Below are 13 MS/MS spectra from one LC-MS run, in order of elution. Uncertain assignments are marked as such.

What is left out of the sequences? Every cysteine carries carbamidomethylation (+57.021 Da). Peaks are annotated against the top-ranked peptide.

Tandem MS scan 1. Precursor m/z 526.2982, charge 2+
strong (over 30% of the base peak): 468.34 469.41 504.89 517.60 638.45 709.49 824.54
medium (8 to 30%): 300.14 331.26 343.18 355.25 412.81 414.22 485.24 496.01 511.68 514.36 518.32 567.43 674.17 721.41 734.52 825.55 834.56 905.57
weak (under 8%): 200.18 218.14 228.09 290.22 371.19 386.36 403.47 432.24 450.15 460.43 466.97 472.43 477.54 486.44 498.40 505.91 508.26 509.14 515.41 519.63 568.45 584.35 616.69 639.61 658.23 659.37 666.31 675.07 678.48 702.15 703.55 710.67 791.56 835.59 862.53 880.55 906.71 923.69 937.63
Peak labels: y2 +AK at 218.14; y3 +L at 331.26; y4 +H at 468.34; y5 +V at 567.43; y6 +A at 638.45; y7 +A at 709.49; y7²⁺ at 355.25; y8 +D at 824.54; y8²⁺ at 412.81; y9 +L at 937.63; y9²⁺ at 469.41; b2 +[Carbamyl]-AL at 228.09; b3 +D at 343.18; b4 +A at 414.22; b5 +A at 485.24; b6 +V at 584.35; b7 +H at 721.41; b8 +L at 834.56; b9 +A at 905.57; precursor-H2O²⁺ at 517.60; y5 isotope at 568.45; y6 isotope at 639.61; y7 isotope at 710.67; y8 isotope at 825.55; b8 isotope at 835.59; b9 isotope at 906.71
Possible identities:
- [Carbamyl]-ALDAAVHLAK (confidence 0.85)
Bond coverage: 9 of 9; Source protein: Universal stress protein YxiE (yxiE, P42297); Taxon: Bacillus subtilis

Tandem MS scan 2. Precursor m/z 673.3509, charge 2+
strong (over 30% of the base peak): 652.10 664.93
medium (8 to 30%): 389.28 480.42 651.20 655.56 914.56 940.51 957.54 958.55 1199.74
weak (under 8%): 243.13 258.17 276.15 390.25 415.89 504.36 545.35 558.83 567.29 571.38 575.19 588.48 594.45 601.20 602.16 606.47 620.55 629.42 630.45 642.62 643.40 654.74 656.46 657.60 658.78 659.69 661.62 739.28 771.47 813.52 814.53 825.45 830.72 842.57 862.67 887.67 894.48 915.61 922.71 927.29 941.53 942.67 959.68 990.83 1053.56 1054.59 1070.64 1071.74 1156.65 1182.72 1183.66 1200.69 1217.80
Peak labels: y2 +EK at 276.15; y3 +L at 389.28; y4 +D at 504.36; y7²⁺ +RVA at 415.89; y8²⁺ +E at 480.42; b6 at 771.47; b7 +A at 842.57; b8 +D at 957.54; b10 +LE at 1199.74; y7-NH3 at 813.52; b7-NH3 at 825.45; b8-NH3 at 940.51; b9-NH3 at 1053.56; b10-NH3 at 1182.72; a7 at 814.53; y3 isotope at 390.25; b8 isotope at 958.55; b9-NH3 isotope at 1054.59; b10 isotope at 1200.69
Possible identities:
- [Carbamyl]-TLEERVADLEK (confidence 0.90)
Bond coverage: 7 of 10; Source protein: SPbeta prophage-derived stress response protein SCP1 (yorD, P68575); Taxon: Bacillus subtilis

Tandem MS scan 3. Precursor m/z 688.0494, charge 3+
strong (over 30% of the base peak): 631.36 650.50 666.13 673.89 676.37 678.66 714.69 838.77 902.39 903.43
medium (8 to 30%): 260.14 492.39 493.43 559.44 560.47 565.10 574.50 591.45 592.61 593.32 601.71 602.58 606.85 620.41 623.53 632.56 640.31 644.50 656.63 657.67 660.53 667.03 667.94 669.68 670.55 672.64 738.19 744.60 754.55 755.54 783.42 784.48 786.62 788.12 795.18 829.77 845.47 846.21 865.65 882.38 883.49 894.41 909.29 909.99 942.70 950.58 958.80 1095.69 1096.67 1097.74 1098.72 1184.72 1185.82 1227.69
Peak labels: y5 at 560.47; y6 +A at 631.36; y7 +L at 744.60; y8 +T at 845.47; y9 +G at 902.39; y12²⁺ +VNS at 601.71; y13²⁺ +P at 650.50; y14²⁺ +K at 714.69; y15²⁺ +F at 788.12; y16²⁺ +T at 838.77; y17²⁺ +E at 903.43; y18³⁺ +L at 640.31; b18²⁺ at 958.80; b15-H2O²⁺ at 786.62
Possible identities:
- [Carbamyl]-TLETFKPVNSGTLASLGRK (confidence 0.80)

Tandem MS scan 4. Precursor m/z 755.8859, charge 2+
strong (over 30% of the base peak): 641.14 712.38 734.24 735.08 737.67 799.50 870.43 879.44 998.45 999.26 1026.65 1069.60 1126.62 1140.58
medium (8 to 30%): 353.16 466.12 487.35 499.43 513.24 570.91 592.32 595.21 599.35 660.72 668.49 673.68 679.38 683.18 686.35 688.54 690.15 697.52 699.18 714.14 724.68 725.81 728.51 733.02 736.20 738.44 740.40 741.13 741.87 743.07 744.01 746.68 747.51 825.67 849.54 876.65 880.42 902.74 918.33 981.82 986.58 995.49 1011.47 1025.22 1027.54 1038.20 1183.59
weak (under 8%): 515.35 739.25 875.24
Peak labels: y6 at 513.24; y7 +Q at 641.14; y8 +A at 712.38; y9 +I at 825.67; y11 +DA at 1011.47; b6 at 686.35; b7 +I at 799.50; b8 +A at 870.43; b9 +Q at 998.45; b10 +A at 1069.60; b11 +G at 1126.62; b12 +G at 1183.59
Possible identities:
- [Carbamyl]-FAHTDAIAQAGGPLV (confidence 0.80)

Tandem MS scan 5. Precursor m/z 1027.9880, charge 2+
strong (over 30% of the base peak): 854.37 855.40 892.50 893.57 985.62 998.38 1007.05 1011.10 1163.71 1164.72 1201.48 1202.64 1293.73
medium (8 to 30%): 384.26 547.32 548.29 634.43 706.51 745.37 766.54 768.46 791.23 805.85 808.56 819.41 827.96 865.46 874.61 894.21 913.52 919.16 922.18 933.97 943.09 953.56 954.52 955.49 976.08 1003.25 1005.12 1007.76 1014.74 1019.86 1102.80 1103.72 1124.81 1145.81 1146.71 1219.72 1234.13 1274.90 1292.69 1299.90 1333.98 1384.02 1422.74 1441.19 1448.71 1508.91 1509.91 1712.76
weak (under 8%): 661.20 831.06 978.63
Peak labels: y8 at 854.37; y9 +V at 953.56; y11 +PL at 1163.71; y12 +E at 1292.69; y14 +SE at 1508.91; b4 at 384.26; b5 +Y at 547.32; b6 +S at 634.43; b8 +EE at 892.50; b10 +PL at 1102.80; b11 +V at 1201.48; b7-H2O at 745.37; b8-H2O at 874.61; precursor-NH3²⁺ at 1019.86; y8 isotope at 855.40; y9 isotope at 954.52
Possible identities:
- [Carbamyl]-GILGYSEEPLVSGDYNGNK (confidence 0.40)

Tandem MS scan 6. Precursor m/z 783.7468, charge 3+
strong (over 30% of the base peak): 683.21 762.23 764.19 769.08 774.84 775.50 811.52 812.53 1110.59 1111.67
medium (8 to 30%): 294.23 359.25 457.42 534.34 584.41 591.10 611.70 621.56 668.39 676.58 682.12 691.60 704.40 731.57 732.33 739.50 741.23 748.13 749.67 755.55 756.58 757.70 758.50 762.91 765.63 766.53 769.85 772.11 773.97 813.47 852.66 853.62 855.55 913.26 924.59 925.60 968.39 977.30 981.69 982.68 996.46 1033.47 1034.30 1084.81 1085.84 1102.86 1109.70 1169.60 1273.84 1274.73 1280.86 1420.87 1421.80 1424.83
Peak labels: y3 +PDK at 359.25; y5 +PK at 584.41; y7 +PM at 812.53; y10 +EDL at 1169.60; y13²⁺ +EQA at 749.67; y19³⁺ at 731.57; b5 at 668.39; b6 +A at 739.50; b7 +L at 852.66; b8 +E at 981.69; b9 +Q at 1109.70; b10²⁺ +A at 591.10; b12 +ED at 1424.83; b17²⁺ at 996.46; y7 isotope at 813.47; b7 isotope at 853.62; b8 isotope at 982.68
Possible identities:
- [Carbamyl]-NLRLQALEQAEDLPMPKPDK (confidence 0.50)

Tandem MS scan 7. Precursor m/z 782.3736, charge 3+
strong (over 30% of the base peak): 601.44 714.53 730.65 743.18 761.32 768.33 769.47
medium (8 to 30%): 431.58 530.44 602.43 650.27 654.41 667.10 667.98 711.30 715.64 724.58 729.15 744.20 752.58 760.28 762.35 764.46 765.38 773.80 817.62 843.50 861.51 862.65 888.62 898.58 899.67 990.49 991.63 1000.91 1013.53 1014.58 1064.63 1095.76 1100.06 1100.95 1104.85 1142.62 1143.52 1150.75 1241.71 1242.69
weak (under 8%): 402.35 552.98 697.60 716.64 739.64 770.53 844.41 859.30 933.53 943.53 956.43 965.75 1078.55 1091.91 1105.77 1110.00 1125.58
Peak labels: y3 +VRK at 402.35; y4 +Q at 530.44; y5 +A at 601.44; y6 +L at 714.53; y7 +F at 861.51; y7²⁺ at 431.58; y9 +NE at 1104.85; y9²⁺ at 552.98; y11²⁺ +EV at 667.10; y12²⁺ +D at 724.58; b5 at 654.41; b7 +DE at 898.58; b8 +D at 1013.53; b9 +E at 1142.62; b10 +V at 1241.71; b12²⁺ +NE at 743.18; b18²⁺ at 1100.06; y6-NH3 at 697.60; b9-NH3 at 1125.58; y6 isotope at 715.64; y7 isotope at 862.65; y9 isotope at 1105.77; b9 isotope at 1143.52; b10 isotope at 1242.69
Possible identities:
- [Carbamyl]-SFRGYDEDEVNEFLAQVRK (confidence 0.85)
Bond coverage: 11 of 18; Source protein: Septum site-determining protein DivIVA (divIVA, P71021); Taxon: Bacillus subtilis

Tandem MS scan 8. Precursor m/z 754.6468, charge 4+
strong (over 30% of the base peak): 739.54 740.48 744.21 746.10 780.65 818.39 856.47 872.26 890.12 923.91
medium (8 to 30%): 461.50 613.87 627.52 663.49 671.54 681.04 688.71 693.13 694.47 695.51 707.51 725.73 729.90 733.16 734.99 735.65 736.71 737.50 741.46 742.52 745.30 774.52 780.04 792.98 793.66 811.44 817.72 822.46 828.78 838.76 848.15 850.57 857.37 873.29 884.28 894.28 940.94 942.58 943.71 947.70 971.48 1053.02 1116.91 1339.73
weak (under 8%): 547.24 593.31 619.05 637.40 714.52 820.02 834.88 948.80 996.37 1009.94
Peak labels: y7 at 671.54; y14²⁺ at 736.71; y15²⁺ +I at 792.98; y16²⁺ +A at 828.78; y17²⁺ +S at 872.26; y18²⁺ +H at 940.94; y18³⁺ at 627.52; y25³⁺ at 856.47; y26³⁺ +T at 890.12; b12²⁺ at 637.40; b13²⁺ +S at 681.04; b21²⁺ at 1116.91; b5-H2O at 547.24; b16²⁺ or b24³⁺ at 838.76; y27³⁺ or b27³⁺ at 923.91
Possible identities:
- [Carbamyl]-GFTTDIGGRTSHSAIMARSLEIPAVVGTK (confidence 0.65)

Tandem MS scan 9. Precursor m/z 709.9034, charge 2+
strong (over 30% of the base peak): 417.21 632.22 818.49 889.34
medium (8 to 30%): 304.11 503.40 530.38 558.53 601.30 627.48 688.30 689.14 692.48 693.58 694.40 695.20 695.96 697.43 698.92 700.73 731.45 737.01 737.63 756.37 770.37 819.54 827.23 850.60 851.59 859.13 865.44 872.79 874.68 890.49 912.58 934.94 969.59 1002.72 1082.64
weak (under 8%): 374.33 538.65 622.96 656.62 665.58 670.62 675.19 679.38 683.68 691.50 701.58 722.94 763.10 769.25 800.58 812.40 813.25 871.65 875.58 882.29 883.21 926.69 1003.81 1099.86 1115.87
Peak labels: y3 +RAK at 374.33; y4 +E at 503.40; y5 +E at 632.22; y6 +V at 731.45; y7 +S at 818.49; y8 +A at 889.34; y9 +L at 1002.72; y10²⁺ +L at 558.53; b2 +[Carbamyl]-IF at 304.11; b3 +L at 417.21; b4 +L at 530.38; b5 +A at 601.30; b6 +S at 688.30; precursor-H2O²⁺ at 700.73; y7 isotope at 819.54; y8 isotope at 890.49; y9 isotope at 1003.81
Possible identities:
- [Carbamyl]-IFLLASVEERAK (confidence 0.85)
Bond coverage: 8 of 11; Source protein: Cytidylate kinase (cmk, P38493); Taxon: Bacillus subtilis

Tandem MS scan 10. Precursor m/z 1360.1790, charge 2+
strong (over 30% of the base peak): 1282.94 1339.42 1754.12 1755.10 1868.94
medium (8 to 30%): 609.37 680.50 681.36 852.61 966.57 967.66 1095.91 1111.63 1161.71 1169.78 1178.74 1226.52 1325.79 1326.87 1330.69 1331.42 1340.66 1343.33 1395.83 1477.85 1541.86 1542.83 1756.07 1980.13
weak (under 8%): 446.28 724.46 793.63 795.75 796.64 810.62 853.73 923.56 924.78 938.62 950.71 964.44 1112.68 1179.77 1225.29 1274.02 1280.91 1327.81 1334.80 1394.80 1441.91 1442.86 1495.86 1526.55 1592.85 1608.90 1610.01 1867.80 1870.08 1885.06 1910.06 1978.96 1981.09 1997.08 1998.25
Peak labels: y4 at 446.28; y5 +Y at 609.37; y6 +A at 680.50; y7 +I at 793.63; y10 +CSA at 1111.63; y12 +TI at 1325.79; y14 +TD at 1541.86; y16 +PD at 1754.12; y20²⁺ at 1095.91; b6 at 724.46; b7 +Q at 852.61; b8 +N at 966.57; b10 +PD at 1178.74; b12 +TD at 1394.80; b13 +T at 1495.86; b14 +I at 1608.90; y18-NH3 at 1978.96; b10-NH3 at 1161.71; b13-H2O at 1477.85; b17-NH3 at 1910.06; a8 at 938.62; b7 isotope at 853.73; y10 isotope at 1112.68; b10 isotope at 1179.77; y12 isotope at 1326.87; y14 isotope at 1542.83
Possible identities:
- [Carbamyl]-ILIFGHQNPDTDTICSAIAYADLK (confidence 0.80)

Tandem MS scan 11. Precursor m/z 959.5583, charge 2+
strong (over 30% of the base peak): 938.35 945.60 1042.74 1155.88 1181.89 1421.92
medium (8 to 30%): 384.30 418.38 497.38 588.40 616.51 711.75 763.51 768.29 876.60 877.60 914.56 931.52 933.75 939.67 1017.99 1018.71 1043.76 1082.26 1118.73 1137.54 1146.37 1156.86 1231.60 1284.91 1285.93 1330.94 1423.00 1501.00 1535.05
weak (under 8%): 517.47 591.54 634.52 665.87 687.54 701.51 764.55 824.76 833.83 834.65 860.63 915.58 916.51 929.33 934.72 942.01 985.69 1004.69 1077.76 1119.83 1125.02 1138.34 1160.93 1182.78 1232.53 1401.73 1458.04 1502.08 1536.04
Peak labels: y4 at 418.38; y5 +V at 517.47; y6 +A at 588.40; y7 +V at 687.54; y9 +NI at 914.56; y10 +A at 985.69; y11 +G at 1042.74; y12 +I at 1155.88; y13 +E at 1284.91; y14 +H at 1421.92; y14²⁺ at 711.75; y15 +L at 1535.05; y15²⁺ at 768.29; y16²⁺ +I at 824.76; b4 at 384.30; b5 +L at 497.38; b6 +H at 634.52; b7 +E at 763.51; b8 +I at 876.60; b9 +G at 933.75; b10 +A at 1004.69; b11 +N at 1118.73; b13 +IV at 1330.94; b14²⁺ +A at 701.51; b15 +V at 1501.00; b6-H2O or b12²⁺ at 616.51; b7 isotope at 764.55; b8 isotope at 877.60; b9 isotope at 934.72; y11 isotope at 1043.76; b11 isotope at 1119.83; y12 isotope at 1156.86; y13 isotope at 1285.93; y14 isotope at 1423.00; b15 isotope at 1502.08; y15 isotope at 1536.04
Possible identities:
- [Carbamyl]-GVAILHEIGANIVAVTLGK (confidence 0.60)

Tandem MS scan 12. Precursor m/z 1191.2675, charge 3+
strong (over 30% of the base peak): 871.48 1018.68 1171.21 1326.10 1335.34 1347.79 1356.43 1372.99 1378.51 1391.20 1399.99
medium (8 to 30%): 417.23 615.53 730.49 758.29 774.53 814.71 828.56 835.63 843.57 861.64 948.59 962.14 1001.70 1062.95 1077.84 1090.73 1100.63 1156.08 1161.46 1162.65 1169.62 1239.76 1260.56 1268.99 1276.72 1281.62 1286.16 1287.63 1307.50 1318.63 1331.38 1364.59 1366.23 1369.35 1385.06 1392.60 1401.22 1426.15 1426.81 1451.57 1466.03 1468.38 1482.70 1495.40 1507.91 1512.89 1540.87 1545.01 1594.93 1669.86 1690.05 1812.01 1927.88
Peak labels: no assignments
Possible identities: unknown

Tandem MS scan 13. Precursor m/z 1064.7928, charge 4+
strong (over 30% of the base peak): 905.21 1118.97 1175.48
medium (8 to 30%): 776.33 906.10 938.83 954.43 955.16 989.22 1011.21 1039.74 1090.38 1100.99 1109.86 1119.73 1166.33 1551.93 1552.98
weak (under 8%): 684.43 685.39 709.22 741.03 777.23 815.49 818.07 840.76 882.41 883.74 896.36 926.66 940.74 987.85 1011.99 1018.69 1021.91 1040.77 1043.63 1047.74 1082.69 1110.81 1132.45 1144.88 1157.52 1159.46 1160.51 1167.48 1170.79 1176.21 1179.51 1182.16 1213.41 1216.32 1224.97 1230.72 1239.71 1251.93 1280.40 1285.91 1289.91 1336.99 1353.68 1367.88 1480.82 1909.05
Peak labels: y10 at 1285.91; y13²⁺ +YGE at 818.07; y15²⁺ +IQ at 938.83; y16²⁺ +T at 989.22; y19²⁺ +GTT at 1118.97; y20²⁺ +L at 1175.48; y21²⁺ +V at 1224.97; b11 at 1230.72; b12 +H at 1367.88; b12²⁺ at 684.43; b13 +I at 1480.82; b13²⁺ at 741.03; b14 +A at 1551.93; b14²⁺ at 776.33; b15²⁺ +Q at 840.76; b16²⁺ +E at 905.21; b17²⁺ +V at 954.43; b18²⁺ +L at 1011.21; y19-H2O²⁺ at 1109.86; y20-H2O²⁺ at 1166.33; b7-H2O at 815.49; b9-NH3 at 1043.63; b19²⁺ or y17²⁺ at 1039.74; y18²⁺ or b20²⁺ at 1090.38; b14 isotope at 1552.98
Possible identities:
- [Carbamyl]-DIMSLTENLVAHIAQEVLGTTTIQYGEEQIDLKPEWK (confidence 0.30)

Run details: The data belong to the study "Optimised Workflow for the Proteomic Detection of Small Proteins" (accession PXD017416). Material from Bacillus subtilis subsp. subtilis str. 168 was analysed. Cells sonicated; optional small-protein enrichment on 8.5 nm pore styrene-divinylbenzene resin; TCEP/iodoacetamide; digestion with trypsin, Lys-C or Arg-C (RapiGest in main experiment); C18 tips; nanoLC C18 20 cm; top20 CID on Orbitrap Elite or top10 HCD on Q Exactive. Sample conditions: strain: 168 trp+; material: cells; extract: Lys-C digest; method: LTQ Orbitrap Elite, CID. Peptides were generated by digestion with trypsin. Note that fragmentation was by CID. Expect fragment mass errors of up to 0.5 m/z.